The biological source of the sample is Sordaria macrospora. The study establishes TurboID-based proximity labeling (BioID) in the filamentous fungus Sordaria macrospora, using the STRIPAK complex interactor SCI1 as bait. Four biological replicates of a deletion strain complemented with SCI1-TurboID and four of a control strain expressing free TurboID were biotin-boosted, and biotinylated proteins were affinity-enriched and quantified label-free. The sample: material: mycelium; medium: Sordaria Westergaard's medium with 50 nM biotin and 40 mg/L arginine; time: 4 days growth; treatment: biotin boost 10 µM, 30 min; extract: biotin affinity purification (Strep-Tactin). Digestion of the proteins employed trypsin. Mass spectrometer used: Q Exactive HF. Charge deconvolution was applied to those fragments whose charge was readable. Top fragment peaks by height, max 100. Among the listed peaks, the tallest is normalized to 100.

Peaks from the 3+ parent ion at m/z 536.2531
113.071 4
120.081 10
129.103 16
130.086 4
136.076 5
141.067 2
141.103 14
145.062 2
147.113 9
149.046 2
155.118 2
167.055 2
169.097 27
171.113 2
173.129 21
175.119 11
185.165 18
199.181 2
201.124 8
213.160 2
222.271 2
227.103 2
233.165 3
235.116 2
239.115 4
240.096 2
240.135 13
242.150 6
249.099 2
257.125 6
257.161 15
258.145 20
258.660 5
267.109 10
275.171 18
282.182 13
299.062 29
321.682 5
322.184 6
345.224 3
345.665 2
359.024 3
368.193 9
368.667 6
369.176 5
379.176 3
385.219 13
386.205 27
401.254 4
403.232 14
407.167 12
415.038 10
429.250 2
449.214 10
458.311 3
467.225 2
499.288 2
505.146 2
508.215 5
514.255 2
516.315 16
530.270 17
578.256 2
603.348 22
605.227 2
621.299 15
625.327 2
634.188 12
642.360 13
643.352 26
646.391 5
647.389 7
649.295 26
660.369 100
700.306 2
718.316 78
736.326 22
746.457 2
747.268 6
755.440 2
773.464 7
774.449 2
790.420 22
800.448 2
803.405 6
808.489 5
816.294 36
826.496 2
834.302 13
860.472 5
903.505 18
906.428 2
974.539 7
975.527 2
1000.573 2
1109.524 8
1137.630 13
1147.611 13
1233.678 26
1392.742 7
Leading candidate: S[Phospho]AEHELSLGSLQQK
Confidence in the match: good, 95%
Calculated mass: 1605.7400 Da | Error: -1.6 ppm | Share of listed intensity explained: 48% | Bonds covered: 10 of 13 | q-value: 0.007 | Source protein: PRO11 (pro11, A0A8S8ZGG8) | Observed mass: 1605.737 Da
Explained peaks: y_6 660.369, b_7-H2O 816.294, y_3-NH3 386.205, b_6-H3PO4 649.295, b_7-H3PO4 736.326, y_5 603.348, internal LS-CO 173.129, y_2-NH3 258.145, y_2 275.171, y_1-H2O 129.103, y_4 516.315, y_2-H2O 257.161, y_3 403.232, y_6-H2O 642.360, y_3-H2O 385.219, b_7 834.302, b_5 634.188, b_4-H3PO4 407.167, internal EH 267.109, y_1 147.113, internal LS 201.124, internal LQ 242.150, internal QQ 257.125, b_7-H3PO4^2+ 368.667, b_6 747.268, y_4^2+ 258.660, y_6-H2O^2+ 321.682, y_1-NH3 130.086, internal EH-CO 239.115, internal GS 145.062, b_2-H3PO4 141.067, internal HELS 467.225, y_4-NH3 499.288, b_4 505.146, internal EH-H2O 249.099, internal LG 171.113, b_9-H3PO4 906.428, y_7-H2O 755.440